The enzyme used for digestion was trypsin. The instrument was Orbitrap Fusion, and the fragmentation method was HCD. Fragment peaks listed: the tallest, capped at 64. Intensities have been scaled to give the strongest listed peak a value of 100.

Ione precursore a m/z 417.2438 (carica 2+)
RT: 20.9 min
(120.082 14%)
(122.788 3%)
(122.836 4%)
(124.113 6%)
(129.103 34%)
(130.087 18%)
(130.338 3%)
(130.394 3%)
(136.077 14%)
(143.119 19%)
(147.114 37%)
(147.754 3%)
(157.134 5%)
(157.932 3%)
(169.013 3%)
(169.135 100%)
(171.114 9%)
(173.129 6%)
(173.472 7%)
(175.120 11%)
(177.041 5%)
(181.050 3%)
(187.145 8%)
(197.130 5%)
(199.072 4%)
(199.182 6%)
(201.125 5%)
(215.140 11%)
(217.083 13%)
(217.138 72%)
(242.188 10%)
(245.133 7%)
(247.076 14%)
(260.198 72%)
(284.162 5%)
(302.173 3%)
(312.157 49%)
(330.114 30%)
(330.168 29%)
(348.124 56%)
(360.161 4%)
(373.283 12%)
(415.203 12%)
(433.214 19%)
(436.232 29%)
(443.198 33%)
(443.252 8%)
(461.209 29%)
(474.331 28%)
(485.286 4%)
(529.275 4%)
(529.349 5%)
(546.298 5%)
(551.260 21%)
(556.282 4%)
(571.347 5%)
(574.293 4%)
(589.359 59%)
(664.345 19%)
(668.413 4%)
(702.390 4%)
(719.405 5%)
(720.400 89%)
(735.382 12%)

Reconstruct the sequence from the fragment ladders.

The neutral mass of the precursor (m/z 417.2438, 2+) is 832.473 Da.

The y ladder begins at 19.018 (water plus a proton) and is read from the C-terminus:
y1 147.114: +128.096 = K
y2 260.198: +113.084 = L/I
y3 373.283: +113.085 = L/I
y4 474.331: +101.048 = T
y5 589.359: +115.028 = D
y6 720.400: +131.041 = M
Going from the last y ion to the whole peptide (MH+): 113.08 = L/I

Starting from a proton (1.007), the b series reads from the N-terminus:
b2 245.133: +244.126 = tentatively F + P, or L/I + M, order unknown
b3 360.161: +115.028 = D
b4 461.209: +101.048 = T
b5 574.293: +113.084 = L/I
Between the last b ion and the whole peptide (MH+ - H2O): 241.18 = tentatively K + L/I, order unknown

For the matched peptide, IMDTIIK, the calculated mass is 832.473 Da. The ladders do not distinguish L from I.

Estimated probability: 0.99
Peak assignments: 147.114 -> y1 | 260.198 -> y2 | 373.283 -> y3 | 474.331 -> y4 | 589.359 -> y5 | 720.400 -> y6 | 245.133 -> b2 | 360.161 -> b3 | 461.209 -> b4 | 574.293 -> b5 | 129.103 -> y1-H2O | 130.087 -> y1-NH3 | 242.188 -> y2-H2O | 571.347 -> y5-H2O | 702.390 -> y6-H2O | 443.198 -> b4-H2O | 556.282 -> b5-H2O | 217.138 -> a2 | 433.214 -> a4 | 546.298 -> a5 | 187.145 -> int TI-CO | 197.130 -> int TI-H2O | 199.072 -> int DT-H2O | 215.140 -> int TI | 217.083 -> int DT | 247.076 -> int MD | 312.157 -> int DTI-H2O | 330.114 -> int MDT-H2O | 330.168 -> int DTI | 348.124 -> int MDT | 443.252 -> int DTII